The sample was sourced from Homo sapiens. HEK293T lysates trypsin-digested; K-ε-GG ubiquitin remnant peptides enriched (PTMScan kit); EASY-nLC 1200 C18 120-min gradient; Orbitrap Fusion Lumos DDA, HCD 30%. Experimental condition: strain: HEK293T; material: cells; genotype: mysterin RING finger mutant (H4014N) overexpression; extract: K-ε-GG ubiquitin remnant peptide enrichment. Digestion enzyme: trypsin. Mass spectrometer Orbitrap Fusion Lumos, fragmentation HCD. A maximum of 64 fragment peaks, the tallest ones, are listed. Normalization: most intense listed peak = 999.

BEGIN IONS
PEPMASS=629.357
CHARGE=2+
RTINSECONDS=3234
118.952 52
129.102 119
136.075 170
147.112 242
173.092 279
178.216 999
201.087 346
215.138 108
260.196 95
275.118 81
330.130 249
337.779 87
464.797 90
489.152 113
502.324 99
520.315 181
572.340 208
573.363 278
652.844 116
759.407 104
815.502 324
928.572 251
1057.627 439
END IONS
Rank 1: AEELK[GG]AELLK (prob. 99%)
PTMs: a diglycine remnant of ubiquitin on K5
Elemental formula: C55H96N14O19
Calculated mass: 1256.6976 Da
Intensity explained: 59%
Backbone bonds with an ion: 7 of 9
Protein: STAM-binding protein (STAMBP, O95630)
Protein positions: 103-112
Species: Homo sapiens
Order taken from the database: A1-E2, E7-L8
Assigned peaks: y(1)-H2O+ = 129.102 | y(1)+ = 147.112 | a(2)+ = 173.092 | b(2)+ = 201.087 | y(2)+ = 260.196 | b(3)+ = 330.130 | y(7)++ = 464.797 | y(4)+ = 502.324 | y(8)-H2O++ = 520.315 | y(5)+ = 573.363 | y(6)+ = 815.502 | y(7)+ = 928.572 | y(8)+ = 1057.627